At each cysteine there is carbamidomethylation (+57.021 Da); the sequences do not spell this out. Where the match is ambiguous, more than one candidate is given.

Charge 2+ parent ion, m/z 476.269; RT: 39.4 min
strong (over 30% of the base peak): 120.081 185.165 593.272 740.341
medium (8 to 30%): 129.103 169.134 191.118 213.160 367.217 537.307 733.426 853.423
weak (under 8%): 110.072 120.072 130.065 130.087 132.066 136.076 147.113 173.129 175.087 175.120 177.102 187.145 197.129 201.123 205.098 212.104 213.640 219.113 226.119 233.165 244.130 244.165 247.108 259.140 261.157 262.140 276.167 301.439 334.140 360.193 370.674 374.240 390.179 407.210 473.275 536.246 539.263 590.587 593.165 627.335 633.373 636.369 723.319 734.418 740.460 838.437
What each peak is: 120.081: Imm-F; 129.103: y1-H2O; 130.087: y1-NH3; 136.076: Imm-Y; 147.113: y1; 191.118: a2; 219.113: b2; 244.130: y2-NH3; 261.157: y2; 360.193: int PVY; 367.217: y6(2+); 374.240: y3; 473.275: int PVYL; 537.307: y4; 636.369: y5; 733.426: y6
Ranked matches:
- AFPVYLNK [0.99]
PTMs: none
Formula: C47H70N10O11
Calculated mass: 950.5226 Da
Bond coverage: 6 of 7
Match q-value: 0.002
Taxon: Danio rerio
Neutral mass: 950.523 Da
Residues the ladder does not order: A1-F2

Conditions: The sample under study is from Danio rerio. The sample: material: gastrointestinal tract. Proteins were cut into peptides with trypsin. Recorded with HCD fragmentation (instrument: Q Exactive HF).